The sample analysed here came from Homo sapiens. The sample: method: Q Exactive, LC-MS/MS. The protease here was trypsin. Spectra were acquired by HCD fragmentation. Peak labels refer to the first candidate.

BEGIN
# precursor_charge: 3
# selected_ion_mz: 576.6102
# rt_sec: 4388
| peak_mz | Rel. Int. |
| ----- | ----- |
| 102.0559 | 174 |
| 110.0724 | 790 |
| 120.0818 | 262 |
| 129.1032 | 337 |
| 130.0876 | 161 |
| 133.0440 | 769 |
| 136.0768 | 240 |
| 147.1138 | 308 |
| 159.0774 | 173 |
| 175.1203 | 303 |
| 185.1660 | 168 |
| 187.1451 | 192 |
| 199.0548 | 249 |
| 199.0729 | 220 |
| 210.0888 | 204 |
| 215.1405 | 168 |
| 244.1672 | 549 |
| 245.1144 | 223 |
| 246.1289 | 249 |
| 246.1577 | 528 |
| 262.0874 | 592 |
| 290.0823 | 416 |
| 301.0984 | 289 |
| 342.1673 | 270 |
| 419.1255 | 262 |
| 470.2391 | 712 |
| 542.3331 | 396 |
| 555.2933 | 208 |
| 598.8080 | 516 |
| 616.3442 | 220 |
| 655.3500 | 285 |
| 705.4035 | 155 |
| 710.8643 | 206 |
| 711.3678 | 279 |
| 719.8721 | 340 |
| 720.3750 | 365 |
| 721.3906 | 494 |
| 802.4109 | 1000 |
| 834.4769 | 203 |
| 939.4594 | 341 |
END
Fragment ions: 175.1203 -> y1; 246.1577 -> y2; 616.3442 -> y5; 802.4109 -> y7; 470.2391 -> y8²⁺; 555.2933 -> y10²⁺; 598.8080 -> y11²⁺; 655.3500 -> y12²⁺; 719.8721 -> y13²⁺; 290.0823 -> b2; 419.1255 -> b3; 710.8643 -> y13-H2O²⁺; 133.0440 -> a1; 262.0874 -> a2; 102.0559 -> E immonium; 110.0724 -> H immonium; 711.3678 -> y13-H2O²⁺+i; 720.3750 -> y13²⁺+i
Proposed peptide: C(cam)EELSGLHGQ(deam)LQEAR - 98%
Modified residues: carbamidomethylation on C1 and deamidation on Q10
Molecular formula: C70H114N22O27S
Monoisotopic mass: 1726.7944 Da
Mass error: +8.3 ppm
Matched intensity: 58%
Bond coverage: 9 of 14
Source protein: Ribosome-binding protein 1 (RRBP1, Q9P2E9)
Observed mass: 1726.809 Da